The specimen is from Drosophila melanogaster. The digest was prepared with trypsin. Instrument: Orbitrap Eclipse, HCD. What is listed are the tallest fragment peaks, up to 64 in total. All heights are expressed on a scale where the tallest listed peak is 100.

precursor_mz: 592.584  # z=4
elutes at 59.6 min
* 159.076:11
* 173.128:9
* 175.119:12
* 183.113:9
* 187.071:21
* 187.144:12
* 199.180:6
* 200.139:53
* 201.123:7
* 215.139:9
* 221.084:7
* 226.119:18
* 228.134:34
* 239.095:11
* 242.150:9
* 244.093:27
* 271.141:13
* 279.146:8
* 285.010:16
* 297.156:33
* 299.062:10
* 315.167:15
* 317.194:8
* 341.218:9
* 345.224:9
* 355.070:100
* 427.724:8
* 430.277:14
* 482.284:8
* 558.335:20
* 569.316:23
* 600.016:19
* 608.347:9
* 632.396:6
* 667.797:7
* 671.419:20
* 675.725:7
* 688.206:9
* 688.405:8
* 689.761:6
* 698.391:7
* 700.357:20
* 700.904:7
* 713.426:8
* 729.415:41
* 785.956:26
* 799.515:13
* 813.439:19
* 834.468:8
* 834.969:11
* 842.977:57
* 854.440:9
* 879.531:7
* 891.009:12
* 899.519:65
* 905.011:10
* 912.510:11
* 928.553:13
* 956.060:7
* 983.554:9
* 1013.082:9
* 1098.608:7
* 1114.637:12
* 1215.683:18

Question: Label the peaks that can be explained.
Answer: {"y1 +R": 175.119, "y3 +AA": 317.194, "y4 +L": 430.277, "y5 +Q": 558.335, "y6 +L": 671.419, "y7 +K": 799.515, "y8 +E": 928.553, "y9 +W": 1114.637, "y10 +T": 1215.683, "y10++": 608.347, "y11++ +K[Carbamidomethyl]": 700.904, "y12++ +G": 729.415, "y13++ +L": 785.956, "y14++ +N": 842.977, "y15++ +L": 899.519, "y15+++": 600.016, "y16++ +I": 956.060, "y17++ +N": 1013.082, "y17+++": 675.725, "b2 +AD": 187.071, "b3 +G": 244.093, "y14-NH3++": 834.468, "y15-NH3++": 891.009, "a2": 159.076, "NI-CO internal": 200.139, "NI internal": 228.134, "LQ internal": 242.150, "GVN internal": 271.141, "NIL internal": 341.218, "y14-NH3++ iso1": 834.969}

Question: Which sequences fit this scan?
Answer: ADGVNILNLGK[Carbamidomethyl]TWEKLQLAAR 0.90

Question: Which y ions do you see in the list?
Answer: y1, y3, y4, y5, y6, y7, y8, y9, y10, y11, y12, y13, y14, y15, y16 and y17.